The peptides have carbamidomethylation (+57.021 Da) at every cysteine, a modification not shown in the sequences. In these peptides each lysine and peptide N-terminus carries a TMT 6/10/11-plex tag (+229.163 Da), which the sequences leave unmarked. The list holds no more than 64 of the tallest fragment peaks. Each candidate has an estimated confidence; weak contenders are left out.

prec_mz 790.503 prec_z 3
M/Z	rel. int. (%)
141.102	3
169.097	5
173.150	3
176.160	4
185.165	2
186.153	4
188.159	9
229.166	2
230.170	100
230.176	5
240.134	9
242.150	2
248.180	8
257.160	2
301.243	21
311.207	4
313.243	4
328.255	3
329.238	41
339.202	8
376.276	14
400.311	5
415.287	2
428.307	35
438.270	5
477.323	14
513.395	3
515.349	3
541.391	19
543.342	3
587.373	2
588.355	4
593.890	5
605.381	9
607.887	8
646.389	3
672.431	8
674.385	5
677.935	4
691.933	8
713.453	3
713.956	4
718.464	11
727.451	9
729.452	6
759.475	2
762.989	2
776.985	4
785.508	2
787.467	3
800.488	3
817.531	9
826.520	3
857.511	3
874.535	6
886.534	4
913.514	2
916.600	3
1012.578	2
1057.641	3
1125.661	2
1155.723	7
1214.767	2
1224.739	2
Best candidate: VVIMGAGKPAAVVLQTK
ID confidence: 99%
Could also be: nothing close
Mods: only the fixed ones | Molecular formula: C100[13C]12H196N23[15N]3O26S | Monoisotopic mass: 2368.4848 Da | Bonds covered: 15 of 16 | Neutral mass: 2368.487 Da | Residues whose order the peaks leave open: P9-A10
Marked peaks:
mz,ion
141.102,internal PA-CO
169.097,internal PA
230.170,intact tag
240.134,internal PAA
242.150,internal LQ
301.243,a1
329.238,b1
339.202,internal PAAV
376.276,y1
400.311,a2
415.287,internal GK
428.307,b2
438.270,internal PAAVV
477.323,y2
513.395,a3
541.391,b3
543.342,internal GAGK
587.373,y3-H2O
588.355,y3-NH3
605.381,y3
607.887,b8^2
672.431,b4
691.933,b10^2
718.464,y4
727.451,b11^2
729.452,b5
776.985,b12^2
785.508,y11^2
800.488,b6
817.531,y5
826.520,b13^2
857.511,b7
916.600,y6
1155.723,y9
1214.767,b8

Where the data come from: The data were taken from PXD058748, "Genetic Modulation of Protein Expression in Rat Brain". Organism(s): Rattus norvegicus. Conditions of this sample: material: whole brain. Proteins were cut into peptides with trypsin. Setup: Orbitrap Fusion, HCD.